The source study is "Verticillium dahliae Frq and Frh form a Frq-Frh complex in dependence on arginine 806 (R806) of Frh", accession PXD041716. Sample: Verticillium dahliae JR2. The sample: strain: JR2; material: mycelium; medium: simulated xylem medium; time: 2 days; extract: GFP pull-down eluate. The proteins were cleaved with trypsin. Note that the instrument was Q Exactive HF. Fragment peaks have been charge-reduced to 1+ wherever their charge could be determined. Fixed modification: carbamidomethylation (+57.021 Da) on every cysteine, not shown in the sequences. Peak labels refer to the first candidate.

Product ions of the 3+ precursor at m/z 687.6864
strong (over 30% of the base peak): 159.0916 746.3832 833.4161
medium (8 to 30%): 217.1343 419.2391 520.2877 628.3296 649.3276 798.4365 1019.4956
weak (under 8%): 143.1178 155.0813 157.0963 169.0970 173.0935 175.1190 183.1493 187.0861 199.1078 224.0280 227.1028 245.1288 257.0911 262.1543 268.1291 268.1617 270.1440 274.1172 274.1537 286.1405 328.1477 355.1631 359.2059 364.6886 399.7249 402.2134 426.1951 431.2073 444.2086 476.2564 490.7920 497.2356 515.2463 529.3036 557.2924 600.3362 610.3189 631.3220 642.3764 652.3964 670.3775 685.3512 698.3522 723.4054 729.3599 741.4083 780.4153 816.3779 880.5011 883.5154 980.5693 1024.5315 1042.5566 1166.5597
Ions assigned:
internal-GP 155.0813
Imm-W 159.0916
b2 169.0970
y1 175.1190
internal-PT 199.1078
internal-PF-CO 217.1343
internal-PE 227.1028
internal-PF 245.1288
internal-PTS-H2O 268.1291
b3 270.1440
internal-WS 274.1172
internal-PTS 286.1405
internal-PET 328.1477
y6-H2O²⁺ 364.6886
y3-NH3 402.2134
y3 419.2391
b5-H2O 426.1951
internal-PFW 431.2073
b5 444.2086
b6-H2O 497.2356
b6 515.2463
y4 520.2877
internal-PTSSAI 557.2924
a7 600.3362
b7-H2O 610.3189
b7 628.3296
y5-H2O 631.3220
y5 649.3276
b8-H2O 723.4054
y6-NH3 729.3599
b8 741.4083
y6 746.3832
b9 798.4365
y7 833.4161
y8 1019.4956
b11 1042.5566
y9 1166.5597
ID: APTSSAILGPFWSPETPFR
Estimated confidence: confident
Lower-ranked matches: none close
PTMs: none; Formula: C97H141N23O27; Theoretical neutral mass: 2060.0367 Da; Intensity explained: 88%; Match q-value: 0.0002; Protein's organism: Verticillium dahliae; Order taken from the database: A1-P2, P17-F18